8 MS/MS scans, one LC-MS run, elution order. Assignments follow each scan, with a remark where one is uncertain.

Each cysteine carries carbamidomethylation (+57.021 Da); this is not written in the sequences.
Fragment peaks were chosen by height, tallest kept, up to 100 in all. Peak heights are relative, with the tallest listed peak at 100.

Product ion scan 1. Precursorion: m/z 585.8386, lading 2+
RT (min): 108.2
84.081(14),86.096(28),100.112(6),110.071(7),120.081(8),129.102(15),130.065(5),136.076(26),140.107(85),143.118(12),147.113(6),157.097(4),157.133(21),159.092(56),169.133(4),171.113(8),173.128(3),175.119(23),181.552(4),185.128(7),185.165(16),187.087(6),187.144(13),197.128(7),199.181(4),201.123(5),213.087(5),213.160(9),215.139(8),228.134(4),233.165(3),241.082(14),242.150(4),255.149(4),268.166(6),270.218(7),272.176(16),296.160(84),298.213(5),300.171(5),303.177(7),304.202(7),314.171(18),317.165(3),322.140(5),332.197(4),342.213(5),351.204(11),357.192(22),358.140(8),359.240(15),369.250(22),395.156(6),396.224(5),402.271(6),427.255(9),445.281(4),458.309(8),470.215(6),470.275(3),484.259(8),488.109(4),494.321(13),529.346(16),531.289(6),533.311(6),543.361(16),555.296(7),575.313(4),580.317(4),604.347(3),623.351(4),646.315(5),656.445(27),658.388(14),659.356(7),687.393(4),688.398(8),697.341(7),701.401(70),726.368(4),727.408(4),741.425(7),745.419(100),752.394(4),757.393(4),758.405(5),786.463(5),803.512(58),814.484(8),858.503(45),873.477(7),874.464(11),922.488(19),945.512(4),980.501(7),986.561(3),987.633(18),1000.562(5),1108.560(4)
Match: AVWLPAMK(prop)AK
Chance of being right: 0.75
Neutral mass: 1169.663 Da
Labelled peaks: {"84.081": "immonium K-17", "86.096": "immonium L/I", "129.102": "y1-18", "143.118": "a2", "147.113": "y1", "159.092": "immonium W", "171.113": "b2", "201.123": "y2-17", "351.204": "y6^2", "357.192": "b3", "402.271": "y3", "470.275": "b4", "533.311": "y4", "604.347": "y5", "701.401": "y6", "814.484": "y7", "1000.562": "y8"}

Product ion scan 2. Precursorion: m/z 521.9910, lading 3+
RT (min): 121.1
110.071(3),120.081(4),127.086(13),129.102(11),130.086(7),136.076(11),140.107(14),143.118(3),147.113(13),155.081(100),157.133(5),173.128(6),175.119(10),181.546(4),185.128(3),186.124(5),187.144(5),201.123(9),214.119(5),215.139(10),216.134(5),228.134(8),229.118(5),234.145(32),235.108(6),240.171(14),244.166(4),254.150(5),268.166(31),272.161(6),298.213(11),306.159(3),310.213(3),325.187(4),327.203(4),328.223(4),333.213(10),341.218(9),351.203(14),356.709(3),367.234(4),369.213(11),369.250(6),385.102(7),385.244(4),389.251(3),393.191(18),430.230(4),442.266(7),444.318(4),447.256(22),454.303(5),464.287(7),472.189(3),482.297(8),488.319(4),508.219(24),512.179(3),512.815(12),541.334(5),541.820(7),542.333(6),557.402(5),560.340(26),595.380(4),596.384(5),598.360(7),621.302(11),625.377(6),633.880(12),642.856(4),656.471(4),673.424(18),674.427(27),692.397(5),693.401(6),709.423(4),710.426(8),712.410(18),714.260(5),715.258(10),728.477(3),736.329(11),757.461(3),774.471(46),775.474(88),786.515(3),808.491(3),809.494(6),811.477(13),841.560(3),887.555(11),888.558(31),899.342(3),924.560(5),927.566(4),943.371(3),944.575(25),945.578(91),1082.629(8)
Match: LK(prop)ALGTLVSHVTLR
Chance of being right: 0.40
Neutral mass: 1562.951 Da
Labelled peaks: {"110.071": "immonium H", "175.119": "y1", "185.128": "b3^2", "186.124": "y3-18^2", "298.213": "b2", "356.709": "y6^2", "369.250": "b3", "389.251": "y3", "488.319": "y4", "541.820": "y10^2", "598.360": "y11^2", "625.377": "y5", "633.880": "y12^2", "712.410": "y6", "811.477": "y7", "924.560": "y8", "1082.629": "y10"}

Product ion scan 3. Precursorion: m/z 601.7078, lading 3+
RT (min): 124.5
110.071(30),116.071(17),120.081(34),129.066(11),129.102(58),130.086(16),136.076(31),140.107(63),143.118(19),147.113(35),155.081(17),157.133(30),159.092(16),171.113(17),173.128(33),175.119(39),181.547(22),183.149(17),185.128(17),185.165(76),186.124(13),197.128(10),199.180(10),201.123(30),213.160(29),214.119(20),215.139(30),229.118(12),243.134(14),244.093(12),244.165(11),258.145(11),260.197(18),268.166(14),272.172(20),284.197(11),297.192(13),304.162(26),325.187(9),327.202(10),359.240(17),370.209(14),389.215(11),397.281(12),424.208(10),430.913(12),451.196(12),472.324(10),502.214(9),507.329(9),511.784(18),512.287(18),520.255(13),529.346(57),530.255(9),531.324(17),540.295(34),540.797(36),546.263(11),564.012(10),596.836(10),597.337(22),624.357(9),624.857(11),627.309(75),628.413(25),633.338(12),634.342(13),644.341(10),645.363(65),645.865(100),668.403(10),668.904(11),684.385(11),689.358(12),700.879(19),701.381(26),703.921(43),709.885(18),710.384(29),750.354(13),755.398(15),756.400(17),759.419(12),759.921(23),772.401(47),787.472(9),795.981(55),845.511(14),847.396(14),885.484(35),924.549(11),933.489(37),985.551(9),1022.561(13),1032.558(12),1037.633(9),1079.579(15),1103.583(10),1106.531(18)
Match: IVK(prop)ANK(prop)LDHVVTIIK
Chance of being right: 0.75
Neutral mass: 1802.102 Da
Labelled peaks: {"110.071": "immonium H", "129.102": "y1-18", "130.086": "y1-17", "147.113": "y1", "185.165": "a2", "213.160": "b2", "260.197": "y2", "397.281": "b3", "564.012": "y14^3", "668.403": "y11^2", "668.904": "y11^2+i", "703.921": "y12^2", "787.472": "y13-17^2", "795.981": "y13^2", "845.511": "y14^2", "924.549": "y8", "1037.633": "y9"}

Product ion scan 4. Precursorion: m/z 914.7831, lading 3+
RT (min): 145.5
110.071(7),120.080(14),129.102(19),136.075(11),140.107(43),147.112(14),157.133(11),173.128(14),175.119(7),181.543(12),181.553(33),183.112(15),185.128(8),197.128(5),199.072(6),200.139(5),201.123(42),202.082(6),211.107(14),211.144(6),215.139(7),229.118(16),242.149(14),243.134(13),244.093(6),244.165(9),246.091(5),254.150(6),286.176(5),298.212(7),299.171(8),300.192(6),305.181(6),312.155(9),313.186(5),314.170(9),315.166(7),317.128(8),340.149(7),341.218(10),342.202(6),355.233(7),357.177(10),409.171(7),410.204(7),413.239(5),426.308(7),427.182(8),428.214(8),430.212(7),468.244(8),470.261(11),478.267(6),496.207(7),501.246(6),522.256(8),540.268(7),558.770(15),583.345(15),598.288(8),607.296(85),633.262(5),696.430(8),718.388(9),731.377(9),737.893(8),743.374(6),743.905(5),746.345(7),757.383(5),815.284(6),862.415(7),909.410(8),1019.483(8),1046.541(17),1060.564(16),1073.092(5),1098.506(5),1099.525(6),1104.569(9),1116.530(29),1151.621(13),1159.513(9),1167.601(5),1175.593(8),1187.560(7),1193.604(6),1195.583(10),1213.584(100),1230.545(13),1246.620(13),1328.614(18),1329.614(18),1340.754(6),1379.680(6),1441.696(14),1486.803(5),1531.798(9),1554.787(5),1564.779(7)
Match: EVESLEK(prop)NMAILDPPDADHLYSAK as its M+1 isotope
Chance of being right: 0.40
Neutral mass: 2741.327 Da (M+1 peak)
Labelled peaks: {"110.071": "immonium H", "129.102": "y1-18", "136.075": "immonium Y", "147.112": "y1", "157.133": "AI-28 internal", "185.128": "AI internal", "200.139": "y2-18", "201.123": "a2", "211.107": "b2-18", "215.139": "LE-28 internal", "229.118": "b2", "243.134": "LE internal", "246.091": "NM internal", "286.176": "EK(prop)-28 internal", "298.212": "AIL internal", "299.171": "K(prop)N internal", "305.181": "y3", "314.170": "EK(prop) internal", "317.128": "NMA internal", "340.149": "b3-18", "342.202": "ILD internal", "410.204": "EK(prop)N-18 internal", "413.239": "AILD internal", "427.182": "b4-18", "428.214": "EK(prop)N internal", "430.212": "K(prop)NM internal", "468.244": "y4", "496.207": "PPDAD internal", "501.246": "K(prop)NMA internal", "540.268": "b5-18", "558.770": "b9^2", "598.288": "y11-18^2", "607.296": "y11^2", "633.262": "PPDADH internal", "718.388": "y6", "1019.483": "y9", "1098.506": "b9-18", "1116.530": "b9", "1187.560": "b10", "1195.583": "y11-18", "1213.584": "y11", "1328.614": "y12", "1329.614": "y12+i", "1441.696": "y13", "1554.787": "y14"}

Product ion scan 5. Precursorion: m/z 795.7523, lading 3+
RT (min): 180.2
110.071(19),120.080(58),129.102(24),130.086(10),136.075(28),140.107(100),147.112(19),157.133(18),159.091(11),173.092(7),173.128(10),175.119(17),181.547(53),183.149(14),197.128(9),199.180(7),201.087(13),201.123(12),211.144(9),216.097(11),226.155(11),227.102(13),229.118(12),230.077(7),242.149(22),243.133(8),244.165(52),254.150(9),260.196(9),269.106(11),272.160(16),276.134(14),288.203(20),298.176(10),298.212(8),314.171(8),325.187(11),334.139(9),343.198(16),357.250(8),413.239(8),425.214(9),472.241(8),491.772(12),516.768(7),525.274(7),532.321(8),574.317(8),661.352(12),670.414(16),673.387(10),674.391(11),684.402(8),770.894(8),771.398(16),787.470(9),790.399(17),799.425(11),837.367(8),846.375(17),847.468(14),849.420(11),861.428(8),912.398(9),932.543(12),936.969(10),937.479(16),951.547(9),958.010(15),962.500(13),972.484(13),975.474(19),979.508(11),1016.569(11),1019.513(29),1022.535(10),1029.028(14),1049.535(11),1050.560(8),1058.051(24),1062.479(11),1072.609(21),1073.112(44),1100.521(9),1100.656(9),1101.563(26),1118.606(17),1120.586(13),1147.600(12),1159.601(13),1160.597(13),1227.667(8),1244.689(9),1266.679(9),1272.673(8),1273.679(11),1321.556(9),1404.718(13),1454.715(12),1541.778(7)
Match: NDVAHK(prop)QLSAFGEYVAEILPK
Chance of being right: 0.85
Theoretical neutral mass: 2384.2376 Da; Cleavages seen: 10 of 20; Neutral mass: 2384.235 Da
Labelled peaks: {"110.071": "immonium H", "120.080": "immonium F", "129.102": "y1-18", "130.086": "y1-17", "136.075": "immonium Y", "147.112": "y1", "226.155": "y2-18", "230.077": "b2", "244.165": "y2", "254.150": "LSA-18 internal", "272.160": "LSA internal", "276.134": "AFG internal", "314.171": "AEI internal", "334.139": "FGE internal", "357.250": "y3", "413.239": "VAEI internal", "425.214": "b7^2", "525.274": "b9^2", "670.414": "y6", "849.420": "b7", "932.543": "y8", "962.500": "b8", "1049.535": "b9", "1118.606": "y10"}

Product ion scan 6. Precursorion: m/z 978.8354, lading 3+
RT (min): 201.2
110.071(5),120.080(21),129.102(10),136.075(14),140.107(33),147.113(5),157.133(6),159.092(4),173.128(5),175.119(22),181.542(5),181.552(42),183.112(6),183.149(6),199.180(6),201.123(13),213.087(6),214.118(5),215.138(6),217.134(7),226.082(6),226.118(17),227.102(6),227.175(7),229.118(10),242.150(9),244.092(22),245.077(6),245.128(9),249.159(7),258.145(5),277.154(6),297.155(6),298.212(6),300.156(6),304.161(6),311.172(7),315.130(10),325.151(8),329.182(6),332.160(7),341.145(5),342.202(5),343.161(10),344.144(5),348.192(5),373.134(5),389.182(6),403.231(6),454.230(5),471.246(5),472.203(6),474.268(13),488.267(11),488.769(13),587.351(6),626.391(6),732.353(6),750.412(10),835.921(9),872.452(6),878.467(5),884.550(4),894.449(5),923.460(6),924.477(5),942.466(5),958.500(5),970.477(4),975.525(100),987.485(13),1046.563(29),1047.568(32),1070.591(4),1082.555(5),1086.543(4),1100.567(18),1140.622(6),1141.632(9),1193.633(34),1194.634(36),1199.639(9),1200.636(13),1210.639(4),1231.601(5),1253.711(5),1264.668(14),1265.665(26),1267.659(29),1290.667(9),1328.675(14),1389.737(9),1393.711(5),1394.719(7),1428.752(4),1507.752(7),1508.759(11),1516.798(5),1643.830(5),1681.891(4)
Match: AGLSLK(prop)DMDLVEVNEAFAPQYLAVER
Chance of being right: 0.90
Theoretical neutral mass: 2933.4845 Da; Cleavages seen: 21 of 25; Neutral mass: 2933.484 Da
Labelled peaks: {"120.080": "immonium F", "136.075": "immonium Y", "175.119": "y1", "242.150": "b3", "258.145": "GLS internal", "297.155": "APQ internal", "300.156": "AVE internal", "304.161": "y2", "311.172": "b4-18", "315.130": "NEA internal", "325.151": "EVN-18 internal", "329.182": "b4", "342.202": "LVE internal", "343.161": "EVN internal", "348.192": "YLA internal", "389.182": "PQY internal", "403.231": "y3", "472.203": "EVNE internal", "474.268": "y4", "488.267": "y8^2", "488.769": "y8^2+i", "587.351": "y5", "626.391": "b6", "750.412": "y6", "835.921": "b15^2", "872.452": "b8", "878.467": "y7", "958.500": "y8-17", "975.525": "y8", "987.485": "b9", "1046.563": "y9", "1047.568": "y9+i", "1082.555": "b10-18", "1100.567": "b10", "1193.633": "y10", "1194.634": "y10+i", "1199.639": "b11", "1200.636": "b11+i", "1264.668": "y11", "1328.675": "b12", "1393.711": "y12", "1394.719": "y24-18^2", "1507.752": "y13", "1508.759": "y13+i"}

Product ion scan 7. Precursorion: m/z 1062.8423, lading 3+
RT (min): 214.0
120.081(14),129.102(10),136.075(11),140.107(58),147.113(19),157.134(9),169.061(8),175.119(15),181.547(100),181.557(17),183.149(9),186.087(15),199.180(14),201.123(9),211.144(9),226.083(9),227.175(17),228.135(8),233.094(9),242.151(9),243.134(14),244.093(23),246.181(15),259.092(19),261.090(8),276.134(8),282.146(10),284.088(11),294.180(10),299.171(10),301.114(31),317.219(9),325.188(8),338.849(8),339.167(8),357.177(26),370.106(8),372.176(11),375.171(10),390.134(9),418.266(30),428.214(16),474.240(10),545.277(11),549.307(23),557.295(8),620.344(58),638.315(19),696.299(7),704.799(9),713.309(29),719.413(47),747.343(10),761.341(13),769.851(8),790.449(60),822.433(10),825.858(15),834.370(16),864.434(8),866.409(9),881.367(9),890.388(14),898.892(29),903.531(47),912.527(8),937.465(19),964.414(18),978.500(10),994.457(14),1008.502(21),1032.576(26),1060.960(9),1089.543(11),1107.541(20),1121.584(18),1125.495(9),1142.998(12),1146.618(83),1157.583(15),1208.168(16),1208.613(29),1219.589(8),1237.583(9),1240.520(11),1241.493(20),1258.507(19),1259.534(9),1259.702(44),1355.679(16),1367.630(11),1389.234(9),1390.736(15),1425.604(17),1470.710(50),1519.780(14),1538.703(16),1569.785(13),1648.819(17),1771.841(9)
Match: GQDMETEAHQNK(prop)LEEMINELAVAMTAVK
Chance of being right: 0.90
Theoretical neutral mass: 3185.5043 Da; Cleavages seen: 19 of 27; Neutral mass: 3185.505 Da
Labelled peaks: {"129.102": "y1-18", "147.113": "y1", "169.061": "b2-17", "186.087": "b2", "201.123": "y4-17^2", "228.135": "IN internal", "233.094": "MT internal", "242.151": "AVA internal", "243.134": "LE internal", "244.093": "QD internal", "246.181": "y2", "259.092": "EE internal", "261.090": "ME internal", "284.088": "b3-17", "299.171": "NK(prop) internal", "301.114": "b3", "317.219": "y3", "339.167": "INE-18 internal", "357.177": "INE internal", "372.176": "LEE internal", "375.171": "AMTA internal", "390.134": "EEM internal", "418.266": "y4", "428.214": "NELA internal", "549.307": "y5", "620.344": "y6", "704.799": "b12-17^2", "713.309": "b12^2", "719.413": "y7", "761.341": "b13-17^2", "769.851": "b13^2", "790.449": "y8", "825.858": "b14-17^2", "834.370": "b14^2", "890.388": "b15-17^2", "898.892": "b15^2", "903.531": "y9", "964.414": "b16^2", "1032.576": "y10", "1146.618": "y11", "1241.493": "b11", "1259.702": "y12", "1390.736": "y13", "1425.604": "b12", "1519.780": "y14", "1538.703": "b13", "1648.819": "y15"}

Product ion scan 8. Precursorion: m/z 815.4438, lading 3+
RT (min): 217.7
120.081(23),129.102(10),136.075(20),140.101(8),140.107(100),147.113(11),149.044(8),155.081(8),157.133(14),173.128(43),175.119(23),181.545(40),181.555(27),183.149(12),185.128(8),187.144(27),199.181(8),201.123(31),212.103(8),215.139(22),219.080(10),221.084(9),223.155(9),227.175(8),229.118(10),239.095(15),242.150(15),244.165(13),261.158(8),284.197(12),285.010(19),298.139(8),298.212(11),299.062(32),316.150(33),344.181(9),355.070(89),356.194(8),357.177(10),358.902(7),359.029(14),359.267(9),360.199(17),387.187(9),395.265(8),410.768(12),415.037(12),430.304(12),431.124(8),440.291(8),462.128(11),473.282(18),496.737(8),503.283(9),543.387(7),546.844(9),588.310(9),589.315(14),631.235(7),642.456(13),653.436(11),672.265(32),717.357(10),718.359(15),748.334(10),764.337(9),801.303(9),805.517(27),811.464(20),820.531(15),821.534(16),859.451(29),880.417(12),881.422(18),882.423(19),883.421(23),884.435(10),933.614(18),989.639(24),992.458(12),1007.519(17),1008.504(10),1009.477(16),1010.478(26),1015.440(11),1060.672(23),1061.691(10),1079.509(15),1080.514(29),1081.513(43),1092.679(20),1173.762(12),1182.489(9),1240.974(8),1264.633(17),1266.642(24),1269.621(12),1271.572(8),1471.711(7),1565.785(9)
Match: TLEPICDADPSALAK(prop)YVLALVK as its M+1 isotope
Chance of being right: 0.40
Neutral mass: 2443.310 Da (M+1 peak)
Labelled peaks: {"129.102": "y1-18", "136.075": "immonium Y", "147.113": "y1", "187.144": "a2", "215.139": "b2", "344.181": "b3", "359.267": "y3", "430.304": "y4", "543.387": "y5", "642.456": "y6", "805.517": "y7", "989.639": "y8", "1007.519": "b18^2", "1015.440": "b9", "1060.672": "y9", "1173.762": "y10"}

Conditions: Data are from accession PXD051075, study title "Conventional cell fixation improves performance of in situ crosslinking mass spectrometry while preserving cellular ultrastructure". The study covers Escherichia coli and Homo sapiens. Experimental condition: strain: A549; material: cells; treatment: 4% formaldehyde fixation; dose: 1 mM labeling reagent; time: 30 min labeling; medium: Ham's F-12K with 10% FBS. Proteolysis: trypsin. Instrument: Orbitrap Eclipse, HCD.